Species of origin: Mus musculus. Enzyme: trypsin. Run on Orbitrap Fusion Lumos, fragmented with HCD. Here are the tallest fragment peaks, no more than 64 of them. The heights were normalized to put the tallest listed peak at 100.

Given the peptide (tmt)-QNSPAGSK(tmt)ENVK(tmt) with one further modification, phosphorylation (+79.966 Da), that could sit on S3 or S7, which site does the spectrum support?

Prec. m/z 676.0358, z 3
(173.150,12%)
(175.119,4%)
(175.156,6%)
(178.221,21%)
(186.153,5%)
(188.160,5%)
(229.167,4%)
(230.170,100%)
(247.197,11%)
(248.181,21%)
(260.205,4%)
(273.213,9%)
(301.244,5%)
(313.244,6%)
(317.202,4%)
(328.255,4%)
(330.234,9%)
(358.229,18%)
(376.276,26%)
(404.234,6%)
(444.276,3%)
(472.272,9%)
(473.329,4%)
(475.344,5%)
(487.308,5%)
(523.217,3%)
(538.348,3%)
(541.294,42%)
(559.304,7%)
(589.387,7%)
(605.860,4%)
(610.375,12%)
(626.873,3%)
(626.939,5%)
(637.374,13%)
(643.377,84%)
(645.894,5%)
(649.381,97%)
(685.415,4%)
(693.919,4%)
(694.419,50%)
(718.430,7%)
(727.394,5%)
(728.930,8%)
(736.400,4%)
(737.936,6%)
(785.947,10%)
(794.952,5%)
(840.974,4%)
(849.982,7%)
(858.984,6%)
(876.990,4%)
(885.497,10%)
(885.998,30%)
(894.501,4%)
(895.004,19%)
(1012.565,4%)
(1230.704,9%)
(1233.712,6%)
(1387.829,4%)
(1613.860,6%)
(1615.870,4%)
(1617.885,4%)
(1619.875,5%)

Modified at S3: (tmt)-QNS(ph)PAGSK(tmt)ENVK(tmt). There is a fit between y7²⁺ at 610.375, y8²⁺ at 645.894 and y9²⁺ at 694.419 and S3, and none between y7²⁺ at 610.375, y8²⁺ at 645.894 and y9²⁺ at 694.419 and S7.

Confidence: 0.99
Matched peaks: intact tag at 230.170; precursor-H3PO4³⁺ at 643.377; y9²⁺ at 694.419; b3-H3PO4 at 541.294; y1 at 376.276; b1 at 358.229; y8-NH3²⁺ at 637.374; y7²⁺ at 610.375; y11-H3PO4²⁺ at 785.947; a1 at 330.234; b2 at 472.272; y10-H3PO4²⁺ at 728.930; y3 at 589.387; y4 at 718.430; b10-H3PO4²⁺ at 727.394; y8²⁺ at 645.894; int(K(tmt)E) at 487.308; y2 at 475.344; y9-H2O²⁺ at 685.415; y9 at 1387.829; a2 at 444.276; y5²⁺ at 538.348